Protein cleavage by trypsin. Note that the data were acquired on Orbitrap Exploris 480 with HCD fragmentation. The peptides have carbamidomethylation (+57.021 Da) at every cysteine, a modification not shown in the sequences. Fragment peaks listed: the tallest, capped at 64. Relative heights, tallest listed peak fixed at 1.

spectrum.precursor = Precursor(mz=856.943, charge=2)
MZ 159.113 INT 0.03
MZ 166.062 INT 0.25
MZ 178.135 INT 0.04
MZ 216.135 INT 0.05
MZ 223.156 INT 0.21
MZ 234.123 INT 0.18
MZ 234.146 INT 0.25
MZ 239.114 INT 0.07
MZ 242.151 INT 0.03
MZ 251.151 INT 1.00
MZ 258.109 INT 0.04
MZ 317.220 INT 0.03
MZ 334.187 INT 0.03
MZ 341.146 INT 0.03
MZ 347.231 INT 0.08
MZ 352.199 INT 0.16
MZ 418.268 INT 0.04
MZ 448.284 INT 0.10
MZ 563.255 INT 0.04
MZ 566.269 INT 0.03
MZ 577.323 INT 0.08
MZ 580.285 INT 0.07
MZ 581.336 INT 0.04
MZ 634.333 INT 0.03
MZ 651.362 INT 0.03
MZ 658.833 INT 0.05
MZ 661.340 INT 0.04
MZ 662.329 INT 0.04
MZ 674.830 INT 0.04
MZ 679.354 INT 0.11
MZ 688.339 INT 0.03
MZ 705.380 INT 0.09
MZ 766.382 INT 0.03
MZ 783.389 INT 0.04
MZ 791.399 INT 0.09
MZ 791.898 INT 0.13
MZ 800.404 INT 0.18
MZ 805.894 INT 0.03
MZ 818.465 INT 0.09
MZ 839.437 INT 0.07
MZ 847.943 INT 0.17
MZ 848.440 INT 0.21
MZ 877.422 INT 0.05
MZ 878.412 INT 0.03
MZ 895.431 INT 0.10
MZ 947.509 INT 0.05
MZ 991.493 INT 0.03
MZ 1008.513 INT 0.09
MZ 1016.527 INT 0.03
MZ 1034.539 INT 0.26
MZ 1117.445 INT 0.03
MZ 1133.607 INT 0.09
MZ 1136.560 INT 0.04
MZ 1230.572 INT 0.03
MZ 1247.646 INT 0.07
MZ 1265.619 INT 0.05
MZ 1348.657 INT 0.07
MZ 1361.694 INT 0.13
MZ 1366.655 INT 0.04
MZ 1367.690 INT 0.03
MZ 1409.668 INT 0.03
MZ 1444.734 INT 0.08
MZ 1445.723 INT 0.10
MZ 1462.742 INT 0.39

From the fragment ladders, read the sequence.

From precursor m/z 856.943 and charge 2+, the neutral mass comes to 1711.871 Da.

The y ladder begins at 19.018 (water plus a proton) and is read from the C-terminus:
y2 234.146: +215.128 = possibly K + S
y3 347.231: +113.085 = L/I
y5 577.323: +230.092 = possibly E + T, or M + V
y6 705.380: +128.057 = Q
y7 818.465: +113.085 = L/I
y8 947.509: +129.044 = E
y9 1034.539: +87.030 = S
y10 1133.607: +99.068 = V
y11 1247.646: +114.039 = N
y12 1361.694: +114.048 = N
y13 1462.742: +101.048 = T
Mass difference, last y ion to MH+: 250.14 = possibly H + L/I

b series | from N-terminus | start H+ (1.007):
b2 251.151: +250.144 = possibly H + L/I
b3 352.199: +101.048 = T
b5 580.285: +228.086 = possibly M + P, or N + N
b6 679.354: +99.069 = V
b7 766.382: +87.028 = S
b8 895.431: +129.049 = E
b9 1008.513: +113.082 = L/I
b11 1265.619: +257.106 = possibly A + W, or E + Q
b12 1366.655: +101.036 = T
End of the b ladder to MH+ - H2O: 328.21 = a gap (residues unknown)

Joining the ladders at b 1265.619 and y 577.323: 129.06 = E

Together the steps give <gap 250.144>TNNVSELQETL<gap 215.128>, with each open stretch written as its mass. Any L could be I.

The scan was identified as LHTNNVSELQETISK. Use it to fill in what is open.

LH weighs 250.143, for the gap of 250.144.
SK weighs 215.127, for the gap of 215.128.
The peptide's calculated mass is 1711.874 Da.

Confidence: secure
Fragment assignments: y2-H2O at 216.135 | a2 at 223.156 | y2 at 234.146 | internal HT at 239.114 | internal LQ at 242.151 | b2 at 251.151 | internal QE at 258.109 | b3-H2O at 334.187 | y3 at 347.231 | b3 at 352.199 | b5-NH3 at 563.255 | y5 at 577.323 | b5 at 580.285 | a6 at 651.362 | b6-H2O at 661.340 | b6-NH3 at 662.329 | b12-H2O++ at 674.830 | b6 at 679.354 | y6 at 705.380 | b7 at 766.382 | y14-H2O++ at 791.399 | y14-NH3++ at 791.898 | y14++ at 800.404 | y7 at 818.465 | precursor-H2O++ at 847.943 | precursor-NH3++ at 848.440 | b8-H2O at 877.422 | b8 at 895.431 | y8 at 947.509 | b9-NH3 at 991.493 | b9 at 1008.513 | y9-H2O at 1016.527 | y9 at 1034.539 | y10 at 1133.607 | y11 at 1247.646 | b11 at 1265.619 | b12-H2O at 1348.657 | y12 at 1361.694 | b12 at 1366.655 | y13-H2O at 1444.734 | y13-NH3 at 1445.723 | y13 at 1462.742